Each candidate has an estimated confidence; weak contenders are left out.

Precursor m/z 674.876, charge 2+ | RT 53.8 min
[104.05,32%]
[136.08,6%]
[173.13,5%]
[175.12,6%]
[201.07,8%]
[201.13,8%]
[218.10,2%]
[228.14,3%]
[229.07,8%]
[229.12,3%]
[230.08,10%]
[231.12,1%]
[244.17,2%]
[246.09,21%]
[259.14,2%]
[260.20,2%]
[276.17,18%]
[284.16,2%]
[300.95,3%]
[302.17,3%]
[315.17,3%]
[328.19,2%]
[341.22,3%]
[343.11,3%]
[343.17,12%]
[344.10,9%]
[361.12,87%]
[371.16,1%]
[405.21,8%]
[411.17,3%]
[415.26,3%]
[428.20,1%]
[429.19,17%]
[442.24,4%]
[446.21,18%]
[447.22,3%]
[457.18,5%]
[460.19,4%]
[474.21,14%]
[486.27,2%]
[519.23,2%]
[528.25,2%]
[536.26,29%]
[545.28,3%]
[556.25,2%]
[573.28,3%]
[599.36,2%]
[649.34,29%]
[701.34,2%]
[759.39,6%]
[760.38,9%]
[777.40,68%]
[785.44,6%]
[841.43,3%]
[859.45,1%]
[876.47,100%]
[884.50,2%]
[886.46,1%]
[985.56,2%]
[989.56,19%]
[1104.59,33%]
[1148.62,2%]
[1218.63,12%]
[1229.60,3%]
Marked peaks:
y2 +PK	244.17
y4 +NQ	486.27
y5 +L	599.36
y6 +W	785.44
y7 +V	884.50
y8 +T	985.56
y9 +Y	1148.62
b2 +SL	201.13
a2	173.13
immonium Y	136.08
Leading candidate: SLYTVWLNQPK
Match confidence: 0.90
Alternative assignments: none
Mods: none | Chemical formula: C64H97N15O17 | Calculated mass: 1347.7187 Da | Share of listed intensity explained: 5% | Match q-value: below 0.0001

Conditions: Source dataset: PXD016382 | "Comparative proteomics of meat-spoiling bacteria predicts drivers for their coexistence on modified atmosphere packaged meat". Conditions of this sample: material: bacterial cells; medium: meat simulation medium; time: exponential growth phase. The proteins had been digested by trypsin. Setup: Q Exactive HF-X, HCD.